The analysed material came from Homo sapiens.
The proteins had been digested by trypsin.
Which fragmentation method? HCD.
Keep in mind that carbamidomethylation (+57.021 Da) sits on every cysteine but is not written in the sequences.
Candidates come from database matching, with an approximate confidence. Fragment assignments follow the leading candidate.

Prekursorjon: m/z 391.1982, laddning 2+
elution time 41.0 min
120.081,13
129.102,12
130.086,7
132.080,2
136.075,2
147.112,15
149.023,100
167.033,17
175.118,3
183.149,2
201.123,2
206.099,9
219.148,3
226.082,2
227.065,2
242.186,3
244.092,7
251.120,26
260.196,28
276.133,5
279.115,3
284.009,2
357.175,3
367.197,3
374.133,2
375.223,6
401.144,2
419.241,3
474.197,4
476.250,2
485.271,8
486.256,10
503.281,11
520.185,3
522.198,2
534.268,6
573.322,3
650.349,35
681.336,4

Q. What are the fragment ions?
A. 650.349 -> y5, 260.196 -> y2, 251.120 -> a2, 147.112 -> y1, 120.081 -> imm. F, 129.102 -> y1-H2O, 503.281 -> y4, 486.256 -> y4-NH3, 485.271 -> y4-H2O, 244.092 -> internal QD, 130.086 -> y1-NH3, 375.223 -> y3, 276.133 -> internal FQ, 279.115 -> b2, 357.175 -> internal QDI, 242.186 -> y2-H2O, 522.198 -> b4

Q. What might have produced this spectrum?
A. MFQDIK
ID confidence: very high
Close rivals: none close

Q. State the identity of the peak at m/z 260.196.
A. The peak at m/z 260.196 comes from y2, that is, the last 2 residues (IK), charge 1+.

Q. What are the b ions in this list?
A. b2 and b4.